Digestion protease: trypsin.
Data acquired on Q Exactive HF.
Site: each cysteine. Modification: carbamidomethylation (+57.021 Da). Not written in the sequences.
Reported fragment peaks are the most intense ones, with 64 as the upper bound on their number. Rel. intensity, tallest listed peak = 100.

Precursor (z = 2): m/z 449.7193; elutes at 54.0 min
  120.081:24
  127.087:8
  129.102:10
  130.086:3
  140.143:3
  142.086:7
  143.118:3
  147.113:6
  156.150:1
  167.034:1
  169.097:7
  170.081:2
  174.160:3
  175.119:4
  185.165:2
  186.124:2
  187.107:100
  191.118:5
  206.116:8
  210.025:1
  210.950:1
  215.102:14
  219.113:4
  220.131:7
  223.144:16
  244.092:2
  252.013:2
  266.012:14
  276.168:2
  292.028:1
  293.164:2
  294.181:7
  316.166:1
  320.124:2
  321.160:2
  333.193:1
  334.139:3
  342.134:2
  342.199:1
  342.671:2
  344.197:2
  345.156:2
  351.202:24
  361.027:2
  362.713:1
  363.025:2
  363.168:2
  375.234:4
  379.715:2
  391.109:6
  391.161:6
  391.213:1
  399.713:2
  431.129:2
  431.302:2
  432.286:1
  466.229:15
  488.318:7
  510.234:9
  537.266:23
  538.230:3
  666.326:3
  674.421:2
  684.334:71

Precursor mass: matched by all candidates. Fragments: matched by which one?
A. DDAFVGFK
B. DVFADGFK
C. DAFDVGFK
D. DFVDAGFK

The answer is B. b and y ions with a match: 3 for A, 8 for B, 4 for C and 4 for D.

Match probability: 99%
Peaks accounted for:
mz,ion
120.081,imm(F)
129.102,y1-H2O
130.086,y1-NH3
147.113,y1
187.107,a2
191.118,internal FA-CO
215.102,b2
219.113,internal FA
244.092,internal ADG
276.168,y2-H2O
294.181,y2
320.124,internal DGF
333.193,y3-H2O
334.139,internal FAD
342.671,y6^2
351.202,y3
391.161,internal FADG
466.229,y4
537.266,y5
666.326,y6-H2O
684.334,y6